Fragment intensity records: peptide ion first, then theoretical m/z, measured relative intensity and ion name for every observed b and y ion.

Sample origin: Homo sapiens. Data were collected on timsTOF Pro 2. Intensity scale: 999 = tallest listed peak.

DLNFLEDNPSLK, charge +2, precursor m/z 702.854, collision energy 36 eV
pk 260.20 387 y2
pk 444.28 999 y4
pk 673.35 494 y6
pk 802.39 637 y7
pk 847.38 433 b7
pk 915.48 362 y8
pk 961.43 219 b8
pk 1062.55 184 y9
pk 1258.59 449 b11

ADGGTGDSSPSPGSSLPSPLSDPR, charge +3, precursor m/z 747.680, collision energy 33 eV
pk 272.17 637 y2
pk 301.11 533 b4
pk 434.73 911 y8^2
pk 491.27 999 y9^2
pk 574.21 340 b7
pk 587.31 505 y5
pk 655.34 779 y13^2
pk 684.37 489 y6
pk 747.38 895 y15^2
pk 748.27 955 b9
pk 771.40 543 y7
pk 868.45 862 y8
pk 891.93 373 y18^2
pk 932.36 807 b11
pk 981.54 494 y9
pk 1260.50 521 b15
pk 1373.58 362 b16

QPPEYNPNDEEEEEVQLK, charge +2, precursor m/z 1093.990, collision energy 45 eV
pk 388.26 999 y3
pk 615.28 786 b5
pk 616.37 489 y5
pk 729.32 666 b6
pk 1003.49 241 y8
pk 1458.66 482 y12
pk 1572.70 609 y13